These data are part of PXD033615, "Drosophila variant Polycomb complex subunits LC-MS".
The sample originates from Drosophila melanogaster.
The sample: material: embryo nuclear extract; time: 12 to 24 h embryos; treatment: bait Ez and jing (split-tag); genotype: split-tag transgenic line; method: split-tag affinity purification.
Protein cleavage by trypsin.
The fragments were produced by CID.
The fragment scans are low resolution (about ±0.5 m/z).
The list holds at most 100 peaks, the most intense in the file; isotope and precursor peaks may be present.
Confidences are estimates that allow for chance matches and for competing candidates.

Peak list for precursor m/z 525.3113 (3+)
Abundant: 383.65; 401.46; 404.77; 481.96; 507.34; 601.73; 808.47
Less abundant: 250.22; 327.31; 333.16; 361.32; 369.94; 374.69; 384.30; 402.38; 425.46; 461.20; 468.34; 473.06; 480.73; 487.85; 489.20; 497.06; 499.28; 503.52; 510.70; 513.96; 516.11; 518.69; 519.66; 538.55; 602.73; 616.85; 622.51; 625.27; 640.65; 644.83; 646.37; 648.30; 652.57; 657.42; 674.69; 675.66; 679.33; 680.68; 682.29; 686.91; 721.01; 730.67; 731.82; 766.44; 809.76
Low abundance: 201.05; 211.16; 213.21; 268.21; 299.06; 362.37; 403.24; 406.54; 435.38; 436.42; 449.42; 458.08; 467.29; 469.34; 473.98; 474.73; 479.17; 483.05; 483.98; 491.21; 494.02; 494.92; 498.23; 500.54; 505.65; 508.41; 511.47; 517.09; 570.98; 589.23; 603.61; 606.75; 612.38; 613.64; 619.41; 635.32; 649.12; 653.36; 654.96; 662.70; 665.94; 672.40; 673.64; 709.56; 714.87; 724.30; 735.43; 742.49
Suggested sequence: IPSRNPTPVLPGAVR
How sure: confident, 99%
PTMs: none | Chemical formula: C70H120N22O19 | Calculated mass: 1572.9100 Da | Mass error: +1.3 ppm | Bonds covered: 5 of 14 | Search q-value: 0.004 | From protein: Jumonji, AT rich interactive domain protein 2 (Jarid2, Q9VT00) | Residues: 213-227 | Order taken from the database: I1-P2, S3-P6, P8-V9, P11-R15
Peak labels:
b2: 211.16
b6²⁺: 333.16
b7²⁺: 383.65
y8²⁺: 404.77
b9²⁺: 481.96
y5: 499.28
b10²⁺: 538.55
y6: 612.38
b6-NH3: 648.30
b6-NH3 13C: 649.12
y13²⁺: 682.29
b7: 766.44
y8: 808.47